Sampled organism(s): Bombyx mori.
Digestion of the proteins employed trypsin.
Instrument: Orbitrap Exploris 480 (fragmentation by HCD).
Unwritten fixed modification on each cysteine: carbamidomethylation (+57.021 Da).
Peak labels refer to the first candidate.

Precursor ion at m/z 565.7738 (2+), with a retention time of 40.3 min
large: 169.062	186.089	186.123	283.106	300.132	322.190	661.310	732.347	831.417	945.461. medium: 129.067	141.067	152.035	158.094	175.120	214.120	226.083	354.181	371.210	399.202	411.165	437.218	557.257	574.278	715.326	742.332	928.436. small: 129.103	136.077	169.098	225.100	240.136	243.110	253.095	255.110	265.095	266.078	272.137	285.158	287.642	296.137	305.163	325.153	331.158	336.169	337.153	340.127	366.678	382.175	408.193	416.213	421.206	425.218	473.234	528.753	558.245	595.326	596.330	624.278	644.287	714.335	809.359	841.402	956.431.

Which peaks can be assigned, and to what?
158.094 [a2], 169.062 [b2-17], 175.120 [y1], 186.089 [b2], 186.123 [internal-NV-28], 214.120 [internal-NV], 225.100 [internal-SH], 243.110 [internal-QN], 253.095 [internal-HD], 272.137 [a3], 283.106 [b3-17], 285.158 [internal-NVA], 296.137 [internal-ASH], 300.132 [b3], 305.163 [y2-17], 322.190 [y2], 331.158 [y5^2], 340.127 [internal-SHD], 366.678 [y6^2], 371.210 [a4], 382.175 [b4-17], 399.202 [b4], 411.165 [internal-ASHD], 416.213 [y7^2], 437.218 [y3], 473.234 [y8^2], 528.753 [y9-17^2], 557.257 [parent-17^2], 574.278 [y4], 644.287 [y5-17], 661.310 [y5], 714.335 [y6-18], 715.326 [y6-17], 732.347 [y6], 809.359 [b8], 831.417 [y7], 928.436 [y8-17], 945.461 [y8], 956.431 [b9]

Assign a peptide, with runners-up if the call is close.
GQNVASHDFR, confident, 99%

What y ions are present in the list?
y1, y2, y3, y4, y5, y6, y7 and y8.

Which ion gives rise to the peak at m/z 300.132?
m/z 300.132 is labelled b3, which refers to the first 3 residues (GQN), charge 1+.

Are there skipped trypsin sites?
Zero.